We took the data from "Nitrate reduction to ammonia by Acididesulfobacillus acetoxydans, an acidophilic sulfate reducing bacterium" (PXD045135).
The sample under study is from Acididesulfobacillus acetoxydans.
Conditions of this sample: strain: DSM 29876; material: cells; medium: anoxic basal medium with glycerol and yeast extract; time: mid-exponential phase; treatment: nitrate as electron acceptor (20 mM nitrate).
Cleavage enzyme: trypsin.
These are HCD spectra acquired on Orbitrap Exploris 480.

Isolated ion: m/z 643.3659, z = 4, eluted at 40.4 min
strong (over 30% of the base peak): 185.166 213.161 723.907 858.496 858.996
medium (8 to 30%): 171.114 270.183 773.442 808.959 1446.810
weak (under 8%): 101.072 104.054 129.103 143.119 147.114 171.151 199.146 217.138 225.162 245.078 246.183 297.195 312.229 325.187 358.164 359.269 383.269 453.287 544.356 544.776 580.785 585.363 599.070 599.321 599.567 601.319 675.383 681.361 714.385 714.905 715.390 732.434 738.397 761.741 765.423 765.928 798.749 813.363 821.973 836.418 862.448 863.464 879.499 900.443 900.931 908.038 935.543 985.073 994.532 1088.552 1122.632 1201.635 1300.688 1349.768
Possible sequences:
* MLDELVNLIADLKEKEAVEAAKK, 0.90
Formula: C113H196N28O37S
Monoisotopic mass: 2569.4037 Da
Precursor error: +12.0 ppm
Share of listed intensity explained: 7%
Bonds covered: 6 of 22
Protein's organism: Acididesulfobacillus acetoxydans
Observed mass: 2569.434 Da
Marked peaks: a2 at 217.138; y1-H2O at 129.103; y1 at 147.114; y14++ 13C at 765.928; y14++ at 765.423; y17++ at 935.543; b15++ at 863.464; imm M at 104.054; y18++ at 985.073; y15++ at 821.973
Likely interfering peptide: IVVAVPGGLKDFFPEIVK, charge 3, m/z 643.38; its peaks: b2 at 213.161; y2 at 246.183; b3 at 312.229; y3 at 359.269; b4 at 383.269; y5 at 585.363; y6 at 732.434; y7 at 879.499; y8 at 994.532; y13 at 1446.810